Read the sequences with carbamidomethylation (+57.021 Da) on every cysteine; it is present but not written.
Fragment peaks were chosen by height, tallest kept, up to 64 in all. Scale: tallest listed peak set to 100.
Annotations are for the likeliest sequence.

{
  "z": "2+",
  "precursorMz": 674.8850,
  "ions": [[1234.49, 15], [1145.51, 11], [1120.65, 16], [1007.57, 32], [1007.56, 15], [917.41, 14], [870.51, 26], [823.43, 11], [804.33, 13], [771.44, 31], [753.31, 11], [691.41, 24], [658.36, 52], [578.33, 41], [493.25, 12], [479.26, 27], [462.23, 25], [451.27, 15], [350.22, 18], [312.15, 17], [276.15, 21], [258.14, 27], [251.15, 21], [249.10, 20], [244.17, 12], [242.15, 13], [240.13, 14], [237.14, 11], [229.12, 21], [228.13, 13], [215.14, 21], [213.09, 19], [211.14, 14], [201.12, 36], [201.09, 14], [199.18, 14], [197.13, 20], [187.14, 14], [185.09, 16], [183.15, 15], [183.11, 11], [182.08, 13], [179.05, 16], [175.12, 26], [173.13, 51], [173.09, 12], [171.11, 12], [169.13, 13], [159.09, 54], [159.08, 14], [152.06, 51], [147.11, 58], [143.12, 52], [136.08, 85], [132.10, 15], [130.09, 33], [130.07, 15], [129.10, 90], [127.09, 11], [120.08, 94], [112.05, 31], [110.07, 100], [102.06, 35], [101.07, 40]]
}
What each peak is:
- imm(E), 102.06
- imm(H), 110.07
- y1-H2O, 129.10
- y1-NH3, 130.09
- y1, 147.11
- imm(W), 159.09
- a2, 201.12
- b2, 229.12
- y2-H2O, 258.14
- y2, 276.15
- internal-LHV, 350.22
- a4, 451.27
- y3, 462.23
- b4, 479.26
- b5, 578.33
- y5, 658.36
- b6, 691.41
- y6, 771.44
- y7, 870.51
- y8, 1007.56
- y9, 1120.65
Top candidate: LDLHVIPVWEK 99%
Modified residues: none
Formula: C65H101N15O16
Precursor error: +0.3 ppm
Matched intensity: 45%
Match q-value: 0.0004

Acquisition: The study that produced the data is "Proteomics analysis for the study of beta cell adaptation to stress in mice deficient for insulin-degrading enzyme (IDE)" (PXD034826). Taxon: Mus musculus. Conditions of this sample: strain: NOD; material: pancreatic islets. Digestion enzyme: trypsin. Instrument used: timsTOF. Charge deconvolution was applied to those fragments whose charge was readable.